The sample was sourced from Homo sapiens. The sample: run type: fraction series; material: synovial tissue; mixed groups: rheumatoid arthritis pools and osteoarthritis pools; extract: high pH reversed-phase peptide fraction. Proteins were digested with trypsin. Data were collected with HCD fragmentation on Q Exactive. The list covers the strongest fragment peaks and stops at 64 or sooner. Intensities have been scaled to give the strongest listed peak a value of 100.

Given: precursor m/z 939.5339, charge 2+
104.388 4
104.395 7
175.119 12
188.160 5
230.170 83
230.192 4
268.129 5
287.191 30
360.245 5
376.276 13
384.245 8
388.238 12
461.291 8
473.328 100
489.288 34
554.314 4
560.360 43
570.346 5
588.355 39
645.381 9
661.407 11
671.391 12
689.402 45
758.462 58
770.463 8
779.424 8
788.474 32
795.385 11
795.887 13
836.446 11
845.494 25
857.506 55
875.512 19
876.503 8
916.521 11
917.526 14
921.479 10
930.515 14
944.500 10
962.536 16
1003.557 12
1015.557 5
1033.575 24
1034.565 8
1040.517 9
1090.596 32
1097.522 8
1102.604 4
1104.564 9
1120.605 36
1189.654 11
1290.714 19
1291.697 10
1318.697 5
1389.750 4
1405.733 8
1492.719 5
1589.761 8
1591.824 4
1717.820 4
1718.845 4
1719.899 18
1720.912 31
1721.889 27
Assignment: [+229.1629]-GTTVTVSSASPTSPK[+229.1629] (high, 99%)
Modifications: a TMT 6/10/11-plex tag on the N-terminus and a TMT 6/10/11-plex tag on K15; Calculated mass: 1877.0512 Da; Error: +1.1 ppm; Explained intensity: 74%; Bonds covered: 14 of 14; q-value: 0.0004; Protein: Immunoglobulin alpha-2 heavy chain (P0DOX2); Measured neutral mass: 1877.053 Da; Stretches of unproven order: none
Fragment assignments: 230.170 is intact tag | 287.191 is b1 | 360.245 is a2 | 376.276 is y1 | 388.238 is b2 | 461.291 is a3 | 473.328 is y2 | 489.288 is b3 | 560.360 is y3 | 570.346 is b4-H2O | 588.355 is b4 | 661.407 is y4 | 671.391 is b5-H2O | 689.402 is b5 | 758.462 is y5 | 770.463 is b6-H2O | 788.474 is b6 | 845.494 is y6 | 857.506 is b7-H2O | 875.512 is b7 | 916.521 is y7 | 930.515 is precursor-H2O 2+ | 962.536 is b8 | 1003.557 is y8 | 1015.557 is b9-H2O | 1033.575 is b9 | 1090.596 is y9 | 1102.604 is b10-H2O | 1120.605 is b10 | 1189.654 is y10 | 1290.714 is y11 | 1318.697 is b12 | 1405.733 is b13